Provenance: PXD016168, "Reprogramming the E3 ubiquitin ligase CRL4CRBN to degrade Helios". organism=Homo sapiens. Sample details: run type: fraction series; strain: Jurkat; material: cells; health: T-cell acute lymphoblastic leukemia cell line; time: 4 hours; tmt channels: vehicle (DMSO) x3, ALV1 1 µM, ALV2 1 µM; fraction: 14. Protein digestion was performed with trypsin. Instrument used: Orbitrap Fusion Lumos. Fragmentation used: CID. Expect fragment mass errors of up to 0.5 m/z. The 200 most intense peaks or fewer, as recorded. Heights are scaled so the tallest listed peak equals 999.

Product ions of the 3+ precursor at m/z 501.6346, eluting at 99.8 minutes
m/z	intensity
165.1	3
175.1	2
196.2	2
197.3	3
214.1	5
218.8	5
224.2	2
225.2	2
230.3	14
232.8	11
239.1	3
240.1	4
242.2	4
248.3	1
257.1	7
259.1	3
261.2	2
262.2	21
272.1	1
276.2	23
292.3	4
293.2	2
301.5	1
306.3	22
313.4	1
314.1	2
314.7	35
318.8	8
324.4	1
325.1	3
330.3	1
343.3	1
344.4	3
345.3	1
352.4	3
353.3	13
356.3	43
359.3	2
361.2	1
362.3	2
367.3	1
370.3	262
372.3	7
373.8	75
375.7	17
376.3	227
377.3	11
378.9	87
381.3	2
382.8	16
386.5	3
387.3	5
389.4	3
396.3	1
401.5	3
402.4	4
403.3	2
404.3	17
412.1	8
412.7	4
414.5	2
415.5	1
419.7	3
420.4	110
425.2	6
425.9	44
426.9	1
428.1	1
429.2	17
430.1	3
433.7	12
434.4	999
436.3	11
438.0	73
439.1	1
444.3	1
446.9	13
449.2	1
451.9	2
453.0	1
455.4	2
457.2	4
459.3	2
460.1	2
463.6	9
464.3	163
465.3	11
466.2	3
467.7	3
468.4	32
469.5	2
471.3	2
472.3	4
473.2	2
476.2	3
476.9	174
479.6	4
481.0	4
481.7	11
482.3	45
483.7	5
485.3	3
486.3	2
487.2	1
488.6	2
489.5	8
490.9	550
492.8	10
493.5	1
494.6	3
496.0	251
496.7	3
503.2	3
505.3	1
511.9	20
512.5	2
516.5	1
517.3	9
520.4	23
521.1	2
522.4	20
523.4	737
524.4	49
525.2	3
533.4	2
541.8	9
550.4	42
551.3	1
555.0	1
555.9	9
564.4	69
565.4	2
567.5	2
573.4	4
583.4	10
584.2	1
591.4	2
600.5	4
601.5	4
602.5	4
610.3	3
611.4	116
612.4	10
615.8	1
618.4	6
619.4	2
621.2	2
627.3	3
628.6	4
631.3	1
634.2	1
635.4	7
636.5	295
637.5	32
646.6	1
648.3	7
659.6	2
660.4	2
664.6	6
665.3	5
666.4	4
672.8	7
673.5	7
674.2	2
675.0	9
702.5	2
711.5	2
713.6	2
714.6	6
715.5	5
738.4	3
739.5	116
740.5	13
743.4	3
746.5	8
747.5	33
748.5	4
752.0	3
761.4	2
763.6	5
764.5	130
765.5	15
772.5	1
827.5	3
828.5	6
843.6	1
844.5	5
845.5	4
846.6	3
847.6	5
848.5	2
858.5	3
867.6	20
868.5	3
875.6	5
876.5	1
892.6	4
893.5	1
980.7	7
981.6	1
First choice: (+229.16)-PHFQQLFK(+229.16)
Est. probability: 99%
Formula: C67[13C]8H113N15[15N]2O15
Precursor error: +0.6 ppm
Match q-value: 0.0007
Protein's organism: Homo sapiens
Matched peaks: 376.3 -> y1, 523.4 -> y2, 262.2 -> y2^2, 636.5 -> y3, 764.5 -> y4, 520.4 -> y6^2, 464.3 -> b2, 611.4 -> b3, 306.3 -> b3^2, 739.5 -> b4, 370.3 -> b4^2, 434.4 -> b5^2, 490.9 -> b6^2, 564.4 -> b7^2, 747.5 -> y4-NH3, 373.8 -> y4-H2O^2, 438.0 -> y5-H2O^2, 496.0 -> parent-H2O^3, 377.3 -> y1 isotope, 465.3 -> b2 isotope, 524.4 -> y2 isotope, 612.4 -> b3 isotope, 637.5 -> y3 isotope, 740.5 -> b4 isotope, 748.5 -> y4-NH3 isotope, 765.5 -> y4 isotope